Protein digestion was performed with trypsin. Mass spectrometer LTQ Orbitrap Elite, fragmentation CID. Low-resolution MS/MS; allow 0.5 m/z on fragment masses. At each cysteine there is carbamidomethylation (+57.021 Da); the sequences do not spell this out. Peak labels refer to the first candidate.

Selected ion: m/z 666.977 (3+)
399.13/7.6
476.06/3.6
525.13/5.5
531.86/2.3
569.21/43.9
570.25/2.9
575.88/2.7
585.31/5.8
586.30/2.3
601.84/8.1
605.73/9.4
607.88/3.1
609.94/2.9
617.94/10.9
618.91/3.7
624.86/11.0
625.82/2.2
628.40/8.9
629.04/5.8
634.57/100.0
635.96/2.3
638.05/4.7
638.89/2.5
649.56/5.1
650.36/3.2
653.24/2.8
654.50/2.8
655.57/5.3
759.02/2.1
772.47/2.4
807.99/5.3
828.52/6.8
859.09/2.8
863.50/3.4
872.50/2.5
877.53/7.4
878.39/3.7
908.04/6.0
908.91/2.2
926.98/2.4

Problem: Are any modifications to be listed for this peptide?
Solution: Yes (phosphorylation on S7 and phosphorylation on S13).

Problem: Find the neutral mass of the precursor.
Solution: Evaluating 3 × (m/z − 1.00728) gives 1997.909 Da.

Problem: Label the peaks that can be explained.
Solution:
ion	m/z
y13^2+	772.47
y14^2+	807.99
y15^2+	872.50
y16^3+	605.73
b17^2+	926.98
y6-H3PO4	654.50
y14-H3PO4^2+	759.02
y16-H3PO4^2+	859.09
b7-H3PO4	653.24
b16-H3PO4^2+	828.52
parent-H3PO4^3+	634.57

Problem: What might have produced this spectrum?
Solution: SPAEAKS(ph)PAEAKS(ph)PIEVK (98%)

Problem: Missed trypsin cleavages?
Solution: 2, located after K6 and K12.

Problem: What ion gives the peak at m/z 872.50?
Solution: m/z: 872.50 | Ion: y15^2+ | Description: the last 15 residues (EAKSPAEAKSPIEVK), charge 2+